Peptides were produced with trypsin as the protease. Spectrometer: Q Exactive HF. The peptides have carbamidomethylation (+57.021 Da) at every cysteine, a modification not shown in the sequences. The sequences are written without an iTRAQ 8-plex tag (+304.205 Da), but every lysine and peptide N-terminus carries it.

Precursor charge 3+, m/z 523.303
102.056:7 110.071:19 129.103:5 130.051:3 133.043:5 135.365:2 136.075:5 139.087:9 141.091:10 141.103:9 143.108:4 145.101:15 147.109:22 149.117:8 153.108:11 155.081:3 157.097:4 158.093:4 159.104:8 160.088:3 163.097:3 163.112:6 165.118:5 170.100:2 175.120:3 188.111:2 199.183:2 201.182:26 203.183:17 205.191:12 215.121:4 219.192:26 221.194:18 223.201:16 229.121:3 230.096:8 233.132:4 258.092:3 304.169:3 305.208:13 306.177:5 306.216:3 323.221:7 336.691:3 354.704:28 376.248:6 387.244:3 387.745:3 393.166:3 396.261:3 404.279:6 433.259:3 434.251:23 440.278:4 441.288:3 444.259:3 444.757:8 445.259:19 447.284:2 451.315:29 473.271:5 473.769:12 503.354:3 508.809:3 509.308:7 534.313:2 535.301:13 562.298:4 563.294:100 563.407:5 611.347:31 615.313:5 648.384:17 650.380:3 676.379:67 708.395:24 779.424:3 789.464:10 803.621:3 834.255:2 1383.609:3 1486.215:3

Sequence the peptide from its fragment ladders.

The precursor appears at m/z 523.303 with charge 3+; its neutral mass is 1566.887 Da.

y series, C-terminal end first, starting from the mass of water plus a proton (19.018):
y1 451.315: +432.297 = K(+304.21)
y2 611.347: +160.032 = C(+57.02)
y3 708.395: +97.048 = P
y4 779.424: +71.029 = A
The last y ion falls 788.47 short of MH+, which corresponds to residues not identified by this step

We read the b series from the N-terminus, starting from a proton (1.007):
b1 434.251: +433.244 = E with the terminal +304.21
b2 563.294: +129.043 = E
b3 676.379: +113.085 = L/I
b4 789.464: +113.085 = L/I

Peptide matched to the spectrum: EEIIAPCK, computed mass 1566.890 Da. The mass differences alone cannot distinguish L from I.

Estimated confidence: high, 99%
Peak labels: Imm-E = 102.056; Imm-C(cam) = 133.043; internal-PC-CO = 230.096; internal-PC = 258.092; y2^2 = 306.177; y3^2 = 354.704; b1 = 434.251; y1 = 451.315; a2 = 535.301; b2 = 563.294; y2 = 611.347; a3 = 648.384; b3 = 676.379; y3 = 708.395; y4 = 779.424; b4 = 789.464